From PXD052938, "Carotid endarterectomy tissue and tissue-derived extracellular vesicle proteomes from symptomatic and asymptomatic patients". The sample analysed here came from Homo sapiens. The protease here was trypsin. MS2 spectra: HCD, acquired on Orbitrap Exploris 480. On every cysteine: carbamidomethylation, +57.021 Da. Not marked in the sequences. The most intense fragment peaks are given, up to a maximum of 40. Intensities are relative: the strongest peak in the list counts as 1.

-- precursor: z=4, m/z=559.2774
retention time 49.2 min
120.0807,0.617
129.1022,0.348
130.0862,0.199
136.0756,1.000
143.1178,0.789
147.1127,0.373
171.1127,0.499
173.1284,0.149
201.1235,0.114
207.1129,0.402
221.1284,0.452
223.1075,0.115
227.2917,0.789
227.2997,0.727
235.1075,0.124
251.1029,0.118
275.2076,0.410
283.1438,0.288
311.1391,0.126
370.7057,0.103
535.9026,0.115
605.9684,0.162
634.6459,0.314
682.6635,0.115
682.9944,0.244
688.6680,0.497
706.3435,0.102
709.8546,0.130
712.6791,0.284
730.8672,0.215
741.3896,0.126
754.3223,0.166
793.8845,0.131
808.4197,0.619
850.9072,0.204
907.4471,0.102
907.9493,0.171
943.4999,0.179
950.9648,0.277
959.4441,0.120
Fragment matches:
136.08  imm(Y)
143.12  a(2)
120.08  imm(F)
171.11  b(2)
688.67  y(17)+++
275.21  y(2)
207.11  internal AY-CO
147.11  y(1)
129.10  y(1)-H2O
950.96  y(16)++
850.91  y(14)++
130.09  y(1)-NH3
907.95  y(15)++ isotope
173.13  internal SL-CO
793.88  y(13)++
741.39  y(6)
235.11  internal AY
251.10  internal YS
223.11  internal YS-CO
201.12  internal SL
907.45  y(15)++
Sequence: VAYSLNGHEFDFIHDVN[+0.9840]KK - probable, 85%
Error: +0.0 ppm
Explained intensity: 56%
Bonds covered: 8 of 18
Protein's organism: Homo sapiens
Neutral mass: 2233.080 Da